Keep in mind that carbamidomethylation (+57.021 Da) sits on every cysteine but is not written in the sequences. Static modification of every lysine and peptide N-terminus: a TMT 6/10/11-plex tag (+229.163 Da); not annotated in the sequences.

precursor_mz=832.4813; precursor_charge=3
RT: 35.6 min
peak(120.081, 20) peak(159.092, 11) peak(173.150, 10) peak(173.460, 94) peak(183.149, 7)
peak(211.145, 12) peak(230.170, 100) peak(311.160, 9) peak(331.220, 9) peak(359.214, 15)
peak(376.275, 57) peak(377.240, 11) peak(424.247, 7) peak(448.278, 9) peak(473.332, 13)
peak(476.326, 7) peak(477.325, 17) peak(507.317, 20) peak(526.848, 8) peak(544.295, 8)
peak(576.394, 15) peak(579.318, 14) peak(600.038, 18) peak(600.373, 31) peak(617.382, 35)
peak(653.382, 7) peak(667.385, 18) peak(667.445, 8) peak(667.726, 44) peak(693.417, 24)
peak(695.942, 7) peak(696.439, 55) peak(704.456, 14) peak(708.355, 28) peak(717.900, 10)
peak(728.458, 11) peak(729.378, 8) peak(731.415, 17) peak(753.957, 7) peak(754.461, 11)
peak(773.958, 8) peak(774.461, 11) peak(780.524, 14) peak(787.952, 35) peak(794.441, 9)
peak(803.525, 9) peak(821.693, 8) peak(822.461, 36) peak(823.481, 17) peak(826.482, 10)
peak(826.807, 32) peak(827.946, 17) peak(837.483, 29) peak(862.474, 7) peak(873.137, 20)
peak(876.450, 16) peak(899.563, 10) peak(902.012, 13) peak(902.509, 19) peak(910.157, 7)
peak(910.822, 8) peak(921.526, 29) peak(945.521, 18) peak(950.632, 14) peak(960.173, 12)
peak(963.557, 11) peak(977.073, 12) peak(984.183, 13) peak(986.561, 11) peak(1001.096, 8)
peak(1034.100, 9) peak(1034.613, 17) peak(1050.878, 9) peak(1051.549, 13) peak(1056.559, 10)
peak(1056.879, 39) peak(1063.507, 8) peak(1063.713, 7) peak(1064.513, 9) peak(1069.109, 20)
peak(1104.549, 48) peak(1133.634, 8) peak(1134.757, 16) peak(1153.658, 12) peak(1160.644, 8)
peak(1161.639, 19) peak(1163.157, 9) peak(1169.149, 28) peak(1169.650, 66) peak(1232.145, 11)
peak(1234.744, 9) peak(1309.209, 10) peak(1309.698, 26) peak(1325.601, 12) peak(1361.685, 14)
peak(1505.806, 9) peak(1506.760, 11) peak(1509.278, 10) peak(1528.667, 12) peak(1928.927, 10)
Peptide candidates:
1. Q(+0.98)ANGQFIDKLVESVMK | high
2. QAN(+0.98)GQFIDKLVESVMK | very low
The peaks do not settle the modification site.
Elemental formula: C103[13C]12H190N23[15N]3O32S; Calculated mass: 2494.4074 Da; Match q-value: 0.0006; Species: Homo sapiens
Peak identities for the first candidate:
230.170 whole tag
376.275 y1
696.439 y8++
1104.549 b8
822.461 y5
787.952 b10++
826.807 precursor-NH3+++
837.483 b11++
921.526 y6
693.417 y4
120.081 F immonium
507.317 y2
1069.109 y15++
902.509 b12++ iso1
945.521 b13++
1034.613 y7
731.415 b9++
876.450 b6
359.214 b1
902.012 b12++
754.461 y9++ iso1
986.561 b14-NH3++
826.482 precursor-H2O+++
331.220 a1
729.378 b5
544.295 b3
753.957 y9++

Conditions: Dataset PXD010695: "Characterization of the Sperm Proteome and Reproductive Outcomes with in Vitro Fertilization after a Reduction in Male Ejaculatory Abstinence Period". This one is from Homo sapiens. The sample: material: sperm from semen; clinical group: normal. Enzyme used for proteolysis: trypsin. Peptides were fragmented with HCD and the spectra were recorded on Orbitrap Fusion.